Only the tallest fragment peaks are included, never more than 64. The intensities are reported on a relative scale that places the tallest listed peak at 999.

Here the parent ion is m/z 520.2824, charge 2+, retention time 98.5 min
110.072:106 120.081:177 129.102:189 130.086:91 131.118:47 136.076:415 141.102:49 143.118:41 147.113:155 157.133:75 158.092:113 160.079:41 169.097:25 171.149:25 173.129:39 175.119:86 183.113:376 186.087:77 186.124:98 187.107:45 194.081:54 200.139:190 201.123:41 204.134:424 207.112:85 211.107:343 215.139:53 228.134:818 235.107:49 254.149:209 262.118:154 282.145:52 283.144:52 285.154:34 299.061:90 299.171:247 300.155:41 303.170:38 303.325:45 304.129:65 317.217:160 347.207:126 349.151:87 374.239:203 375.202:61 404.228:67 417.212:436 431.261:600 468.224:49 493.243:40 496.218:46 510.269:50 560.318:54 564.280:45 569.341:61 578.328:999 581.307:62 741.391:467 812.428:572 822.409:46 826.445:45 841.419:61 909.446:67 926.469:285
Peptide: LNAYFGGLGK, near certain
Mods: none
Elemental formula: C49H74N12O13
Theoretical neutral mass: 1038.5498 Da
Error: +0.4 ppm
Explained intensity: 73%
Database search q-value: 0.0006
Neutral mass: 1038.550 Da
Stretches of unproven order: none
Peak assignments: 578.33 is y6; 228.13 is b2; 431.26 is y5; 812.43 is y8; 741.39 is y7; 204.13 is y2; 136.08 is imm Y; 211.11 is b2-NH3; 926.47 is y9; 299.17 is b3; 374.24 is y4; 200.14 is a2; 129.10 is y1-H2O; 120.08 is imm F; 317.22 is y3; 147.11 is y1; 262.12 is FGG internal; 158.09 is NA-CO internal; 186.12 is y2-H2O; 130.09 is y1-NH3; 349.15 is NAY internal; 207.11 is AY-CO internal; 186.09 is NA internal; 909.45 is y9-NH3; 375.20 is FGGL internal; 282.15 is b3-NH3; 235.11 is AY internal; 496.22 is NAYF internal; 187.11 is y2-NH3; 285.15 is GGLG internal

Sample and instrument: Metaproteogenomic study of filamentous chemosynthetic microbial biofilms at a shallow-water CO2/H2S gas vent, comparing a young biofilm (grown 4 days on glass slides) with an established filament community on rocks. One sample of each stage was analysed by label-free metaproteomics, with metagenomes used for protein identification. Experimental condition: organism: microbial mat metagenome (Epsilon- and Gammaproteobacteria); material: filamentous microbial biofilm; setting: shallow-water marine gas vent, about 3 m depth; extract: total protein, Laemmli buffer and urea, in-gel trypsin digest; method: label-free nanoLC-MS/MS, C18, Q Exactive HF, data-dependent acquisition. Protease: trypsin.